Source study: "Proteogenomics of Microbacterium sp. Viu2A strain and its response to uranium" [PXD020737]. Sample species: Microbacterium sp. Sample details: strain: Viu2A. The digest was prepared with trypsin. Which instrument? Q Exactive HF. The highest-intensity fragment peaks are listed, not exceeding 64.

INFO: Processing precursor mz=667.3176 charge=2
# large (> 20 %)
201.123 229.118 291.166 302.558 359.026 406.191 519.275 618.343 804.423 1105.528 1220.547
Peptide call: LDGDEWVIDGSK
How sure: very strong
Formula: C58H88N14O22
Precursor error: +0.7 ppm
Matched intensity: 81%
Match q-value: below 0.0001
Precursor neutral mass: 1332.621 Da
Residues whose order the peaks leave open: G3-E5, G10-K12
Marked peaks:
  291.166 y3
  1105.528 y10
  1220.547 y11
  519.275 y5
  201.123 a2
  618.343 y6
  804.423 y7
  229.118 b2
  406.191 y4